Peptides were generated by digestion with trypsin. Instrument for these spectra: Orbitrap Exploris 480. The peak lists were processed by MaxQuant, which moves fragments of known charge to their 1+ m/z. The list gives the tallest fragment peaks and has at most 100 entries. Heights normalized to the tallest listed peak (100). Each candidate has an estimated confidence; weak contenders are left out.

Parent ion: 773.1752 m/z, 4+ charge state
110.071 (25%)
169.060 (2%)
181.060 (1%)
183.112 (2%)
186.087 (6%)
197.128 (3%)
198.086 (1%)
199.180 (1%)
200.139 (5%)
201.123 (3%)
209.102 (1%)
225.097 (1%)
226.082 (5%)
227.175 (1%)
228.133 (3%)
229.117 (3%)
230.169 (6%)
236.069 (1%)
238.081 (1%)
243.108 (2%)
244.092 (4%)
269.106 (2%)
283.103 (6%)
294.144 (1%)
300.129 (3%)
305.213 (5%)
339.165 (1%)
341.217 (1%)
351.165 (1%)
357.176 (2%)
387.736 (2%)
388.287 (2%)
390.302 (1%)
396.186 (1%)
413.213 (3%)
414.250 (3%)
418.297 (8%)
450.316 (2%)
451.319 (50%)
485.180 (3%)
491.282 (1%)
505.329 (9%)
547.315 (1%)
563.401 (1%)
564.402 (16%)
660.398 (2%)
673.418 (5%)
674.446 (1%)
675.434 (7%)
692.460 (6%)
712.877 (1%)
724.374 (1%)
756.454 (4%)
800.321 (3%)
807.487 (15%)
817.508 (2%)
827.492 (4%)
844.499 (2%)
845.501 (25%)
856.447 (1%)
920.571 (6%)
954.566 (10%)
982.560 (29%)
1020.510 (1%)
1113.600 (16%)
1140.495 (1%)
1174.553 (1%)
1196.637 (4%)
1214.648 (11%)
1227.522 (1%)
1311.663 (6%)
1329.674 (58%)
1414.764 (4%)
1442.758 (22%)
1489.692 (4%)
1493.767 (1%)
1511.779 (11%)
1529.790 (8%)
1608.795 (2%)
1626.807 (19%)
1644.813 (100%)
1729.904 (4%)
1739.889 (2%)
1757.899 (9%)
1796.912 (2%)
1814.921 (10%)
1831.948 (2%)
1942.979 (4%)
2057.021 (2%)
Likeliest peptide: (+304.21)-LSPATAHMTDLSDIGQNLLDQIK(+304.21) - 0.99
Mods: a TMTpro tag on the N-terminus and a TMTpro tag on K23
Molecular formula: C122[13C]14H227N31[15N]4O43S
Calculated monoisotopic mass: 3088.6724 Da
Bond coverage: 20 of 22
Observed mass: 3088.672 Da
Order not shown by the fragments: P3-A4, T5-A6
Ions assigned:
1644.813 → b13
1329.674 → b10
451.319 → y1
982.560 → b7
110.071 → Imm-H
845.501 → b6
1442.758 → b11
1626.807 → b13-H2O
564.402 → y2
1113.600 → b8
807.487 → y4
1511.779 → b12-H2O
1214.648 → b9
1814.921 → b15
954.566 → a7
1757.899 → b14
505.329 → b2
1529.790 → b12
418.297 → b1
675.434 → y3-NH3
186.087 → internal GQ
920.571 → y5
692.460 → y3
1311.663 → b10-H2O
305.213 → intact tag
673.418 → b4
200.139 → internal NL-CO
1729.904 → a14
244.092 → internal DQ
1942.979 → b16
1414.764 → a11
827.492 → b6-H2O
1196.637 → b9-H2O
756.454 → b5-H2O
201.123 → internal LS
229.117 → internal DL
413.213 → internal IGQN
300.129 → internal GQN
228.133 → internal NL
485.180 → internal HMTD
183.112 → internal LS-H2O
1796.912 → b15-H2O
243.108 → internal QN
2057.021 → b17
357.176 → internal LDQ
817.508 → a6
269.106 → internal HM
1739.889 → b14-H2O
390.302 → a1
199.180 → internal LL-CO
674.446 → y3-H2O
227.175 → internal LL
1020.510 → b17-NH3(2+)
712.877 → b11-H2O(2+)
341.217 → internal NLL
209.102 → internal AH